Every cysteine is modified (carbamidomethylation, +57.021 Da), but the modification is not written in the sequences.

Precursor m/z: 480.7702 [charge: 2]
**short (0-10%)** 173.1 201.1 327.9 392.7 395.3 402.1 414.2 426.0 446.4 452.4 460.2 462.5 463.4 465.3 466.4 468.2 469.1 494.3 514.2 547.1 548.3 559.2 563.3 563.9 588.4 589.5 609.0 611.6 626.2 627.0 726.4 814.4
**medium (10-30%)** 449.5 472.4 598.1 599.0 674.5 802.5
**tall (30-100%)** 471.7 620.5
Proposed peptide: GTGADSVLIK (almost certain, 99%)
PTMs: none
Monoisotopic mass: 959.5288 Da
Order taken from the database: G1-T2, G3-A4
Annotated peaks:
- 472.4: y4
- 674.5: y6
- 802.5: y8
- 402.1: b5
- 588.4: b7
- 814.4: b9
- 471.7: p-18(2+)

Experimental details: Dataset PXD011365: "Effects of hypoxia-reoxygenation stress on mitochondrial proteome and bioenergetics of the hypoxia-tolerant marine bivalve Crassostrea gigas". Species: Magallana gigas. Experimental condition: material: gill mitochondria; extract: phosphoprotein-enriched mitochondrial proteins. Digestion was done with trypsin. MS2 resolution: low (0.5 m/z tolerance).